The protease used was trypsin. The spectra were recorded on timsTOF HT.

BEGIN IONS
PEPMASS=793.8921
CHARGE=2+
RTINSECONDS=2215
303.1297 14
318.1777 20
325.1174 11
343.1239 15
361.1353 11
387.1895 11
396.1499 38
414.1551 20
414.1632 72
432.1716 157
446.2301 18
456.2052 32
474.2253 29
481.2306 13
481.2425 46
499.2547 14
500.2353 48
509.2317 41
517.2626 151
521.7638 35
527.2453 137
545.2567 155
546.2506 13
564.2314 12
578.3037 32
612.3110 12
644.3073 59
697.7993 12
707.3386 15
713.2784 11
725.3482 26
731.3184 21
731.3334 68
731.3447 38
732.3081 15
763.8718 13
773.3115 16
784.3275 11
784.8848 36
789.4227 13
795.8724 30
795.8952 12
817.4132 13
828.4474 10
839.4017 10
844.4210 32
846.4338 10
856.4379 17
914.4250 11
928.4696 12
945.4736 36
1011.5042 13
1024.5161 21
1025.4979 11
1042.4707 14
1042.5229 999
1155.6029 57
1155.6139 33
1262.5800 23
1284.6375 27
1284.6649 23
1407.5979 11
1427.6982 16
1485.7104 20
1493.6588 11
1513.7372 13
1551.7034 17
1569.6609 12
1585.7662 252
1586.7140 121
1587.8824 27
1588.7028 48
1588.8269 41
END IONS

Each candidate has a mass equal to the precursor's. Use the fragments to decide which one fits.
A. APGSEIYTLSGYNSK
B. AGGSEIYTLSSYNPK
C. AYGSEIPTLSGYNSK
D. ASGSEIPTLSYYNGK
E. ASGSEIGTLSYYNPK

Answer: D
b and y ions matched in the spectrum: 0 for A, 0 for B, 0 for C, 15 for D and 8 for E.

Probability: 0.99
Peaks accounted for: [(1042.5229, "y_9"), (432.1716, "b_5"), (545.2567, "b_6"), (517.2626, "a_6"), (527.2453, "b_6-H2O"), (414.1632, "b_5-H2O"), (731.3334, "y_6"), (644.3073, "y_5"), (1155.6029, "y_10"), (481.2425, "y_4"), (784.8848, "p-H2O^2"), (945.4736, "y_8"), (521.7638, "y_9^2"), (578.3037, "y_10^2"), (844.4210, "y_7"), (1284.6375, "y_11"), (725.3482, "b_8-H2O"), (1024.5161, "y_9-H2O"), (318.1777, "y_3"), (856.4379, "b_9"), (303.1297, "b_4"), (1025.4979, "y_9-NH3"), (361.1353, "internal SGSE"), (387.1895, "internal GSEI"), (828.4474, "a_9")]